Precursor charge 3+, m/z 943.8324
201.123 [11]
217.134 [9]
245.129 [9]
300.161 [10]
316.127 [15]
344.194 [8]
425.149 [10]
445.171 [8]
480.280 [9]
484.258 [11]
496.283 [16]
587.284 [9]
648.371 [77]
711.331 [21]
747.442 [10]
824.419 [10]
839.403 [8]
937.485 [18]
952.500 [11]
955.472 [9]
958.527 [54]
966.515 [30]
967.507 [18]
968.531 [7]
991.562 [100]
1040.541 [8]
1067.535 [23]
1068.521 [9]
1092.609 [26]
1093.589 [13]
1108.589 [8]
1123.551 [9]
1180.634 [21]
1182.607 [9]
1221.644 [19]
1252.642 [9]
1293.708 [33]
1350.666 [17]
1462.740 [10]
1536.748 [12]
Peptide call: DLKPGAEIQDIIWEETPFVPAFSVK
ID confidence: good
PTMs: none
Chemical formula: C133H201N29O39
Theoretical neutral mass: 2828.4636 Da
Error: +4.1 ppm
Intensity explained: 59%
Backbone bonds with an ion: 10 of 24
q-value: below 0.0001
Organism: Bacillus atrophaeus
Neutral mass: 2828.475 Da
Stretches of unproven order: D1-Q9, W13-E14, P17-F18, P20-A21, F22-K25
Labelled peaks: a2 201.123, internal-PF-CO 217.134, internal-PF 245.129, internal-WE 316.127, internal-PFV 344.194, internal-WEE 445.171, y4 480.280, y9^2 496.283, y6 648.371, y7 747.442, b9 952.500, y9 991.562, b10 1067.535, y10 1092.609, b11 1180.634, y11 1221.644, b12 1293.708, b13-NH3 1462.740, y13 1536.748

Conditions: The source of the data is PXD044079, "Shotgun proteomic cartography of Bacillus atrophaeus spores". The sample was sourced from Bacillus atrophaeus ATCC 9372. Recorded for this sample: strain: ATCC 9372; material: spores; extract: SDS-PAGE single band, trypsin digest. Cleaved with trypsin. Mass spectrometer used: Q Exactive HF.